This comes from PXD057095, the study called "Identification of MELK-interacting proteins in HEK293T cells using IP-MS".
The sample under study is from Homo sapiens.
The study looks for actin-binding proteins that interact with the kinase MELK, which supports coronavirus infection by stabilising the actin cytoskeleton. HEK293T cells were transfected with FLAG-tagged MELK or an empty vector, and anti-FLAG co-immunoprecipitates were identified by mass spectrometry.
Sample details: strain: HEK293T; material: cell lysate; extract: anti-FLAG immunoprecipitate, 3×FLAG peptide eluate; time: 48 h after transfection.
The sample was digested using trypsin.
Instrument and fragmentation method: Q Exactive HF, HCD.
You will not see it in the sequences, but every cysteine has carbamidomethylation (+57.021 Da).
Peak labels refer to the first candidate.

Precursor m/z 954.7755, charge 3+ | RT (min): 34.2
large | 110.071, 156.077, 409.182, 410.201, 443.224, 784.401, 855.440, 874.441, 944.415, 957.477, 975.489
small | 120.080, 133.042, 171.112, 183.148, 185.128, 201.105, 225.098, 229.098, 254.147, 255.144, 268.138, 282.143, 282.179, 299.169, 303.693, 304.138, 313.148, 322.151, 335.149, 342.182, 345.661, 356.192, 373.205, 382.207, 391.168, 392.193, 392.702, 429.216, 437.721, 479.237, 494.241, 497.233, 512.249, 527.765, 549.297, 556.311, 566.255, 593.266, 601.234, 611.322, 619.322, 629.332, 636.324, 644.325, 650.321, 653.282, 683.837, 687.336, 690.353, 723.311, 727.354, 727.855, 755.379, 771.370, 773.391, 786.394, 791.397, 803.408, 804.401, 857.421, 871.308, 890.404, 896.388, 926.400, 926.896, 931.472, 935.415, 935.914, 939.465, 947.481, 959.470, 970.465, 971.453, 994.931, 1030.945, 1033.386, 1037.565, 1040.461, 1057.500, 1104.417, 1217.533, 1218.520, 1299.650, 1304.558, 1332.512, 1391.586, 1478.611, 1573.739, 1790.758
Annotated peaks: 156.077 = y(1); 255.144 = y(2); 356.192 = y(3); 443.224 = y(4); 556.311 = y(5); 687.336 = y(6); 784.401 = y(7); 392.702 = y(7)^2; 855.440 = y(8); 970.465 = y(9); 1057.500 = y(10); 1217.533 = y(11); 1304.558 = y(12); 1391.586 = y(13); 1478.611 = y(14); 1790.758 = y(17); 944.415 = y(18)^2; 994.931 = y(19)^2; 322.151 = b(3); 409.182 = b(4); 593.266 = b(6); 345.661 = b(7)^2; 803.408 = b(8); 874.441 = b(9); 437.721 = b(9)^2; 975.489 = b(10); 935.415 = y(18)-H2O^2; 935.914 = y(18)-NH3^2; 304.138 = b(3)-H2O; 391.168 = b(4)-H2O; 957.477 = b(10)-H2O; 479.237 = b(10)-H2O^2; 527.765 = b(11)-H2O^2; 683.837 = b(14)-H2O^2; 727.354 = b(15)-H2O^2; 727.855 = b(15)-NH3^2; 771.370 = b(16)-NH3^2; 1030.945 = b(21)-H2O^2; 185.128 = int. IA; 201.105 = int. PM-CO; 225.098 = int. HS; 229.098 = int. PM; 282.143 = int. PSP; 282.179 = int. PIA; 313.148 = int. PSQ; 342.182 = int. PML; 410.201 = int. PPSQ; 429.216 = int. PMLS; 497.233 = int. PPSQS; 629.332 = int. PMLSTV; 110.071 = immonium H; 133.042 = immonium C(cam)
Assignment: SPHSPSPIATPPSQSSSCSDAPMLSTVH
Estimated confidence: 99%
Modified residues: only the fixed ones | Theoretical neutral mass: 2861.2960 Da | Explained intensity: 72% | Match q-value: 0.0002 | Protein match: Bcl-2-associated transcription factor 1 (BCLAF1, Q9NYF8) | Location: 225-252 | Stretches of unproven order: S1-H3, P5-S6, P12-Q14